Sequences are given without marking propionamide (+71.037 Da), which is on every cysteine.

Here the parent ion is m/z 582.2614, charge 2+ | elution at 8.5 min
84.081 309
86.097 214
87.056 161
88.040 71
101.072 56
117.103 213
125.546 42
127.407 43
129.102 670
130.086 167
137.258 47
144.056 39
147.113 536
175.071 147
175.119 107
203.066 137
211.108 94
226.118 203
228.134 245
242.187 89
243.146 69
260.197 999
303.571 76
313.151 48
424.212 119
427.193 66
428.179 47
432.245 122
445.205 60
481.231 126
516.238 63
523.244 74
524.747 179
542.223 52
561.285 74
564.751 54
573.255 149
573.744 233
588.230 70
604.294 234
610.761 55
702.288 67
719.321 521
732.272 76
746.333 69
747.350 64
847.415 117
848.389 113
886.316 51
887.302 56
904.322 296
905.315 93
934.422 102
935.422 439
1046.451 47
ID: DSNKDGDGDLK (confidence 99%)
Molecular formula: C45H74N14O22 | Protein match: Amino acid transporter heavy chain SLC3A1 (SLC3A1, Q3SZF7) | Observed mass: 1162.508 Da | Order not fixed by the main ion series: G6-D7, G8-D9
Identified fragments: 84.08 [imm(K-NH3)]; 86.10 [imm(L/I)]; 87.06 [imm(N)]; 88.04 [a1]; 129.10 [y1-H2O]; 130.09 [y1-NH3]; 147.11 [y1]; 175.07 [a2]; 203.07 [b2]; 242.19 [y2-H2O]; 243.15 [int(NK)]; 260.20 [y2]; 424.21 [y8²⁺]; 427.19 [b4-H2O]; 428.18 [b4-NH3]; 432.25 [y4]; 445.21 [b4]; 481.23 [y9²⁺]; 516.24 [y10-NH3²⁺]; 524.75 [y10²⁺]; 542.22 [b5-H2O]; 573.26 [prec-H2O²⁺]; 573.74 [prec-NH3²⁺]; 604.29 [y6]; 702.29 [y7-NH3]; 719.32 [y7]; 732.27 [b7]; 847.42 [y8]; 886.32 [b9-H2O]; 887.30 [b9-NH3]; 904.32 [b9]

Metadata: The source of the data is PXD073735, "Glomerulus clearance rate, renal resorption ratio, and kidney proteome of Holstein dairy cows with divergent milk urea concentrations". Sample species: Bos taurus. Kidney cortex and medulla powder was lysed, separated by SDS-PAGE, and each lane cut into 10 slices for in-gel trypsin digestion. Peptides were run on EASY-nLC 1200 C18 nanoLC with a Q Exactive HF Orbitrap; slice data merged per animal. The proteins were cleaved with trypsin. Acquired on Q Exactive HF.